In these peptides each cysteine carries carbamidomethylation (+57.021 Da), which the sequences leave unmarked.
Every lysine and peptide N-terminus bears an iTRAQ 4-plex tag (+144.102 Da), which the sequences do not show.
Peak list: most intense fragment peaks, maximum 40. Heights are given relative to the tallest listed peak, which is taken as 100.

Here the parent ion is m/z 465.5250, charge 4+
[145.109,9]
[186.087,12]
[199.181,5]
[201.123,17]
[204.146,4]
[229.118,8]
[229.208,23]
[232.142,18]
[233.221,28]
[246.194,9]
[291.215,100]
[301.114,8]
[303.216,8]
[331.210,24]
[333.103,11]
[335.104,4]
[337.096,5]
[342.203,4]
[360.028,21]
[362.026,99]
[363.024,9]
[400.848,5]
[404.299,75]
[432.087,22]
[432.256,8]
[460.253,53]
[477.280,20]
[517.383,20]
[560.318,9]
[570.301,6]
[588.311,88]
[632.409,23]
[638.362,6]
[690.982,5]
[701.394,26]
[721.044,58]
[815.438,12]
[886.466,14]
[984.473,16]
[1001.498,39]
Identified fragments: 291.215 [y1 +K] | 404.299 [y2 +L] | 517.383 [y3 +L] | 632.409 [y4 +D] | 232.142 [b1 +S] | 331.210 [b2 +V] | 460.253 [b3 +E] | 588.311 [b4 +Q] | 701.394 [b5 +L] | 815.438 [b6 +N] | 1001.498 [b8 +AD] | 570.301 [b4-H2O] | 984.473 [b8-NH3] | 204.146 [a1] | 303.216 [a2] | 432.256 [a3] | 560.318 [a4] | 186.087 [internal-NA] | 201.123 [internal-VE-CO] | 229.118 [internal-VE] | 301.114 [internal-NAD] | 342.203 [internal-DLL] | 145.109 [tag ion]
Top hit: SVEQLNADLLDLLK
Reliability: confident, 99%
PTMs: only the fixed ones | Monoisotopic mass: 1858.0655 Da | Share of listed intensity explained: 63% | Cleavages seen: 11 of 13 | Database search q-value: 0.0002 | Protein's organism: Neisseria gonorrhoeae | Observed mass: 1858.071 Da | Stretches of unproven order: A7-D8

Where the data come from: Biological source: Neisseria gonorrhoeae. Experimental condition: material: cells; medium: GC agar; time: 20 h growth; extract: whole-cell lysate, tryptic peptides; itraq channels: reference strain ATCC 49226 (114) and three cephalosporin-resistant clinical isolates (115, 116, 117). The digestion used trypsin. The peptides were measured on Q Exactive.